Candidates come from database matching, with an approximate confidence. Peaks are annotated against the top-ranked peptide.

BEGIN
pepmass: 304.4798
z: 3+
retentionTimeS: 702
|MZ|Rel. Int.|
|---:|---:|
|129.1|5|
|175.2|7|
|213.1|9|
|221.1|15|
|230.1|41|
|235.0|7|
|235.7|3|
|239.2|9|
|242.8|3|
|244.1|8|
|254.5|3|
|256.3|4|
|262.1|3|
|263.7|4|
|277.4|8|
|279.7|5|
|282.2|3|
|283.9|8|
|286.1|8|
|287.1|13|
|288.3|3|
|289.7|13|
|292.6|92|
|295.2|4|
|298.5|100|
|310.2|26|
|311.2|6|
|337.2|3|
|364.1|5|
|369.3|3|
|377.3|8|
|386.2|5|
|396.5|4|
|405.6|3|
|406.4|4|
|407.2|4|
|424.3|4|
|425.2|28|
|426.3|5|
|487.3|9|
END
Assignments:
ion	m/z
y3^2+	213.1
b2-H2O	221.1
b2	239.2
b4^2+	244.1
y4^2+	263.7
b5-H2O^2+	292.6
parent-H2O^3+	298.5
y2	310.2
y5^2+	337.2
b3	386.2
y3-H2O	407.2
y3	425.2
y3 isotope	426.3
b4	487.3
Interpretation: THFTDYK
Confidence in the match: very high
Molecular formula: C42H58N10O13 | Intensity explained: 64% | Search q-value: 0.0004 | From protein: Pyridoxal 5'-phosphate synthase subunit PdxS (pdxS, P37527) | Position in protein: 256-262 | Organism: Bacillus subtilis | Precursor neutral mass: 910.418 Da | Order not shown by the fragments: T1-H2, Y6-K7

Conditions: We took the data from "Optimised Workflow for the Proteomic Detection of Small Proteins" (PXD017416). The sample is from Bacillus subtilis subsp. subtilis str. 168. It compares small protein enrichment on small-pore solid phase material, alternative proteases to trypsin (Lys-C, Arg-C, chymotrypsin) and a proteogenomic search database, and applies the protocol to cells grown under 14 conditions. The sample: strain: 168 trp+; material: cells (intracellular proteins); extract: Lys-C digest; method: LTQ Orbitrap Elite, CID. Proteolytic enzyme: trypsin. Fragmentation: CID. MS2 resolution: low (0.5 m/z tolerance).